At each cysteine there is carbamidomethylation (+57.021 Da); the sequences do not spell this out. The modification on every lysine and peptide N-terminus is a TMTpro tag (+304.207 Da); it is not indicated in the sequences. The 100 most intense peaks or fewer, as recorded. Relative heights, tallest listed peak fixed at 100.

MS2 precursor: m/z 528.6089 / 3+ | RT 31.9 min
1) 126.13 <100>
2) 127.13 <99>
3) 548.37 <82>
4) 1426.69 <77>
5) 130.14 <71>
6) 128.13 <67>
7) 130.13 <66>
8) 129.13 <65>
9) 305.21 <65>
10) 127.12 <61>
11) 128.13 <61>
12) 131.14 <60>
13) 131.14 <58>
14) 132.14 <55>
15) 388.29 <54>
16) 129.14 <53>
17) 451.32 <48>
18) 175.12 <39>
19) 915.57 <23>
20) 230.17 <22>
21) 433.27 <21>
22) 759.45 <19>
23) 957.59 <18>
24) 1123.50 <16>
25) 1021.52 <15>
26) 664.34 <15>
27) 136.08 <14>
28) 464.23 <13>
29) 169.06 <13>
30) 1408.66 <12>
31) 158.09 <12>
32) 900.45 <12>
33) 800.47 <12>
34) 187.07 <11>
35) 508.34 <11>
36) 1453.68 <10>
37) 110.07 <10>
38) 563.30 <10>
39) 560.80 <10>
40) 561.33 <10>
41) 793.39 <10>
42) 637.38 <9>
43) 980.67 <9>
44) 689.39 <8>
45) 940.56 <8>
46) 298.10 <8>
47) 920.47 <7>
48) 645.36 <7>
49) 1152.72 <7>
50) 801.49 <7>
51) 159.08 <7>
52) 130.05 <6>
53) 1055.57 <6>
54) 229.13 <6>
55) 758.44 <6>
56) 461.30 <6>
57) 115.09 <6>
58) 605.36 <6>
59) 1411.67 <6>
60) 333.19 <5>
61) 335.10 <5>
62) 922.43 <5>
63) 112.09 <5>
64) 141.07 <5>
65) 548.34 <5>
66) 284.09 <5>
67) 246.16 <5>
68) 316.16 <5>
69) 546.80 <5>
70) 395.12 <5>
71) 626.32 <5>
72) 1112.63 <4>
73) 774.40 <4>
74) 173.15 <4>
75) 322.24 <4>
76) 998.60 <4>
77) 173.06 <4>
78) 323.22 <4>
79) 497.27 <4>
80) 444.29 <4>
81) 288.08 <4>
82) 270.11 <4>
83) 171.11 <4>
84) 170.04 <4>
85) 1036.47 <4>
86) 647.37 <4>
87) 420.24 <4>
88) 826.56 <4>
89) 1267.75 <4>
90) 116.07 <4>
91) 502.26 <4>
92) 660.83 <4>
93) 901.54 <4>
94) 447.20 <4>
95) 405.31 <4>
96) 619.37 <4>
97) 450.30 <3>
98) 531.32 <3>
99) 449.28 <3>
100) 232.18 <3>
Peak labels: y1 +R 175.12 | y2 +A 246.16 | y3 +S 333.19 | y4 +M 464.23 | y5 +V 563.30 | y6 +T 664.34 | y7 +E 793.39 | y8 +E 922.43 | y9 +N 1036.47 | y10 +S 1123.50 | b5 920.47 | b6 +T 1021.52 | b7++ +V 560.80 | b8++ +M 626.32 | y1-NH3 158.09 | y2-NH3 229.13 | y3-NH3 316.16 | y4-NH3 447.20 | b2-NH3 531.32 | b3-NH3 645.36 | b4-NH3 774.40 | b6-H2O++ 502.26 | b9-H2O++ 660.83 | R-NH3 immonium 112.09 | intact tag 305.21 | tag reporter 126.13 | tag reporter 127.12 | tag reporter 127.13 | tag reporter 128.13 | tag reporter 128.13 | tag reporter 129.13 | tag reporter 129.14 | tag reporter 130.13 | tag reporter 130.14 | tag reporter 131.14 | tag reporter 131.14 | tag reporter 132.14
Peptide call: RSNEETVMSAR (prob. 99%)
Theoretical neutral mass: 1582.8058 Da
Share of listed intensity explained: 61%
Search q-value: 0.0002
Protein: Nuclear speckle splicing regulatory protein 1 (Nsrp1, Q5NCR9)
Residues: 510-520
Order not fixed by the main ion series: none

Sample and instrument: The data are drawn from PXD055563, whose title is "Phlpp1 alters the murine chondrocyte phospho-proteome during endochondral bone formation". The sample originates from Mus musculus. The enzyme used for digestion was trypsin. MS instrument: Orbitrap Fusion Lumos.